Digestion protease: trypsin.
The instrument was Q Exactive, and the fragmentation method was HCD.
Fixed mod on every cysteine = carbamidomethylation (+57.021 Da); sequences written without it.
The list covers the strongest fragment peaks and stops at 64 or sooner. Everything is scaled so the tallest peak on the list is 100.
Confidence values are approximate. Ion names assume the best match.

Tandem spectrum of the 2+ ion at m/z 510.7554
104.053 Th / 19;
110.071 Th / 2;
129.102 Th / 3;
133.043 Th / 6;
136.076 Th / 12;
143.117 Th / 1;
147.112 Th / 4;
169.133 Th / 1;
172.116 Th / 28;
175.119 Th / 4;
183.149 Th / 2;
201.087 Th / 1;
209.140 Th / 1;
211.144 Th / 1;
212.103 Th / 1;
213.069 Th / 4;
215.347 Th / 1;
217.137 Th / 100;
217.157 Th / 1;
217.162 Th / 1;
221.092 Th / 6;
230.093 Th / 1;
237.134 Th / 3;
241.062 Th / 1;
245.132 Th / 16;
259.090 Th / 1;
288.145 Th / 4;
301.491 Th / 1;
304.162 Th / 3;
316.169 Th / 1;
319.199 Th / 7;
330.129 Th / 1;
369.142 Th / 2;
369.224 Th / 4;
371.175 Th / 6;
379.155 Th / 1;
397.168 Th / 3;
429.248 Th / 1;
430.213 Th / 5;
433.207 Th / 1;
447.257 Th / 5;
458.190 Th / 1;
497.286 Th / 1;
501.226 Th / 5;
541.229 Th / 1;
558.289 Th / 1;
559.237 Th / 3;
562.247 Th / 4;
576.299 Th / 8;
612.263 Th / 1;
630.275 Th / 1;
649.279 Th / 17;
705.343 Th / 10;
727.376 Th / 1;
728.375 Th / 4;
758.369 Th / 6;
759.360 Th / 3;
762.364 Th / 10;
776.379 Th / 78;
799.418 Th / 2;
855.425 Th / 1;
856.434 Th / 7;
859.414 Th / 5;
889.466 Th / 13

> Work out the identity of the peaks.
217.137 → a2
776.379 → y7
104.053 → imm. M
245.132 → b2
889.466 → y8
705.343 → y6
576.299 → y5
319.199 → y3
758.369 → y7-H2O
447.257 → y4
147.112 → y1
129.102 → y1-H2O
759.360 → y7-NH3
201.087 → int. AE
316.169 → b3
558.289 → y5-H2O
458.190 → int. AEEQ
330.129 → int. AEE
429.248 → y4-H2O

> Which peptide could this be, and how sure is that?
#1 MIAEEQTAK, almost certain, 99%

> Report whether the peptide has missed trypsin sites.
None.

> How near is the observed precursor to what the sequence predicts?
Using the theoretical m/z of 510.7551, one obtains an error of +0.5 ppm.

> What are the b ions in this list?
b2 and b3.

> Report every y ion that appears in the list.
y1, y3, y4, y5, y6, y7 and y8.